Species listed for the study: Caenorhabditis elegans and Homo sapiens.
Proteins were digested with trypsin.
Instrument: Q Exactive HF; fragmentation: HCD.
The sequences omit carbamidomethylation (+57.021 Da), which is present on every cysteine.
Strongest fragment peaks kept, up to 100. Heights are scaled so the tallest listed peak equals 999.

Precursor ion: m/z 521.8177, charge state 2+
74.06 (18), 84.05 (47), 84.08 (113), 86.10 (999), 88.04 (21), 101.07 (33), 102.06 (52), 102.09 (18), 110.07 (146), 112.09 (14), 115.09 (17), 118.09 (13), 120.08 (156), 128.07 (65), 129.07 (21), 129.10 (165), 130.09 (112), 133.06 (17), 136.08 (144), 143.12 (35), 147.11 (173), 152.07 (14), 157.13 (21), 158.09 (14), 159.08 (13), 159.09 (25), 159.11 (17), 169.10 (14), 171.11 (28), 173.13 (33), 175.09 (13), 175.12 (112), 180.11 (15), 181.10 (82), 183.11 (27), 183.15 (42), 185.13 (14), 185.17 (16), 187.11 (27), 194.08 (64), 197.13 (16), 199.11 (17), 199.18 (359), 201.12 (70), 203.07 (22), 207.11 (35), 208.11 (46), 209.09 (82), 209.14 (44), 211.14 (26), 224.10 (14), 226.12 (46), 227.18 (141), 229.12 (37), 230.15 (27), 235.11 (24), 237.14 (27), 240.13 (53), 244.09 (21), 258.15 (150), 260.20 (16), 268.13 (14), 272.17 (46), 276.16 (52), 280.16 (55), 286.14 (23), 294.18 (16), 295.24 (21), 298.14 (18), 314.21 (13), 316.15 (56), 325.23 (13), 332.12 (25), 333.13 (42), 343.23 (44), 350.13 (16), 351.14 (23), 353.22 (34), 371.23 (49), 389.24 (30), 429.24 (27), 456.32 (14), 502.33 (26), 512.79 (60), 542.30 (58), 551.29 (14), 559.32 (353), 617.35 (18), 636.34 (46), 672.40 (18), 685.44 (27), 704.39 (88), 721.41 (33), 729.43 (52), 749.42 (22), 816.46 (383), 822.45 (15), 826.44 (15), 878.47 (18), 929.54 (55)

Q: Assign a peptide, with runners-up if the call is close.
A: ILSGIPTSVR
Probability: 99%

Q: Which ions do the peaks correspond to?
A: immonium T (74.06) | immonium L/I (86.10) | immonium R-NH3 (112.09) | internal GI-CO (143.12) | y1-NH3 (158.09) | internal SV-CO (159.11) | internal SV-H2O (169.10) | internal GI (171.11) | internal LS-CO (173.13) | y1 (175.12) | internal PT-H2O (181.10) | internal LS-H2O (183.11) | internal IP-CO (183.15) | internal SV (187.11) | internal PT (199.11) | a2 (199.18) | internal LS (201.12) | internal IP (211.14) | b2 (227.18) | internal LSG-H2O (240.13) | internal LSG (258.15) | internal PTS-H2O (268.13) | y5++ (280.16) | internal PTS (286.14) | b3 (314.21) | a4 (343.23) | b4-H2O (353.22) | b4 (371.23) | y5-NH3 (542.30) | y5 (559.32) | y6 (672.40) | y7 (729.43) | y8 (816.46) | y9 (929.54)

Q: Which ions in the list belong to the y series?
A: y1, y5, y6, y7, y8 and y9.

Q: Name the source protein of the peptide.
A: Guanyl-specific ribonuclease pgl-1 (pgl-1, Q9TZQ3, Caenorhabditis elegans), residues 284 to 293.